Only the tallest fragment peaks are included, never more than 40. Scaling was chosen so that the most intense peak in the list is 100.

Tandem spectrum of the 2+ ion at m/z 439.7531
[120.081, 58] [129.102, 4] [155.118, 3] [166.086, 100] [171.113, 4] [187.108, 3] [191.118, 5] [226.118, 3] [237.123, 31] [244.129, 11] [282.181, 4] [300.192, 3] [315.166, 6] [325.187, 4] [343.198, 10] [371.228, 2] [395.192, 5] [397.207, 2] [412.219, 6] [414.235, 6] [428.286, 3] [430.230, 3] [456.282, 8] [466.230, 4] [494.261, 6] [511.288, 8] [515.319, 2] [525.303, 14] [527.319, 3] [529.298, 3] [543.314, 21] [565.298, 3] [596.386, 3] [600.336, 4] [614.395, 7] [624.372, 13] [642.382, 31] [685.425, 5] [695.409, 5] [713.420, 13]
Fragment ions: y1 at 166.086 | imm F at 120.081 | b6 at 642.382 | y2 at 237.123 | b5 at 543.314 | b5-H2O at 525.303 | b7 at 713.420 | b6-H2O at 624.372 | b2 at 244.129 | b3 at 343.198 | b4 at 456.282 | a7 at 685.425 | b7-H2O at 695.409 | internal VLS-H2O at 282.181 | internal VA at 171.113 | b3-H2O at 325.187 | a4 at 428.286 | internal SV at 187.108 | b2-H2O at 226.118 | internal VLS at 300.192 | a5 at 515.319 | internal LSVA at 371.228
Potential peptides:
1. KDVLSVAF (99%)
Modifications: none
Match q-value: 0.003
Protein's organism: Homo sapiens
Order not fixed by the main ion series: K1-D2

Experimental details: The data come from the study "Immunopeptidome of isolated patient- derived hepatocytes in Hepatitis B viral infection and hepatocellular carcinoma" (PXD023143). Sample organism: Homo sapiens. The sample: extract: HLA-I bound peptides (immunoprecipitation). No digest: the peptides were measured without adding a protease. MS2 spectra: HCD, acquired on Orbitrap Fusion Lumos.